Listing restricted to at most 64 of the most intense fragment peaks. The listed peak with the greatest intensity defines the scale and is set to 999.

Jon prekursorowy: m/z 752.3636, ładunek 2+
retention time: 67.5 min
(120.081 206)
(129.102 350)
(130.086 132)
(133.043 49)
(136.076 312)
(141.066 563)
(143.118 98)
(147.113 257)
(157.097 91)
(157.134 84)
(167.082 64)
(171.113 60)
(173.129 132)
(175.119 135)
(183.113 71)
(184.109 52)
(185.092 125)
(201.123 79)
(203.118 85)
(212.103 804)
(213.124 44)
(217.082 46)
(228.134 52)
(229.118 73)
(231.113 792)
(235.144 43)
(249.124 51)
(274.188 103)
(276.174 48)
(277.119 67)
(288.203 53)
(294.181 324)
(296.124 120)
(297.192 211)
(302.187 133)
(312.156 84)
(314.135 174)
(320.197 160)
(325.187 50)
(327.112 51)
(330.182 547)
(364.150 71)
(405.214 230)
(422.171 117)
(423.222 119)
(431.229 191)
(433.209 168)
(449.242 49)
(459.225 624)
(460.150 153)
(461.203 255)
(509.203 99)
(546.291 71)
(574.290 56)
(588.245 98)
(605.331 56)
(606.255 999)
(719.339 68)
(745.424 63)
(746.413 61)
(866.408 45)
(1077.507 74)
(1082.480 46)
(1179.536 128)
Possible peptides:
* (+26.02)-GGAIPSEFIPSC(+57.02)DK: 85%
Mods: an acetaldehyde adduct on the N-terminus and carbamidomethylation on C12
Calculated mass: 1502.7075 Da
Precursor error: +3.4 ppm
Share of listed intensity explained: 47%
Backbone bonds with an ion: 10 of 13
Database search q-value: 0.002
Labelled peaks: 120.081 imm F | 129.102 y1-H2O | 130.086 y1-NH3 | 133.043 imm C(cam) | 141.066 b2 | 147.113 y1 | 184.109 a3 | 212.103 b3 | 296.124 internal PSE-H2O | 297.192 a4 | 314.135 internal PSE | 325.187 b4 | 364.150 internal SEF | 422.171 y3 | 460.150 internal PSC(+57.02)D | 461.203 internal PSEF | 509.203 y4 | 574.290 internal PSEFI | 588.245 y5-H2O | 606.255 y5 | 719.339 y6 | 866.408 y7 | 1082.480 y9 | 1179.536 y10

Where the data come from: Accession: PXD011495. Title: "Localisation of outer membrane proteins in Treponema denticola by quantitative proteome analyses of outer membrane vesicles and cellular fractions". Taxonomy: Treponema denticola ATCC 35405. Sample details: strain: ATCC 35405. Protease: trypsin. Fragment spectra were generated by HCD and measured on Q Exactive.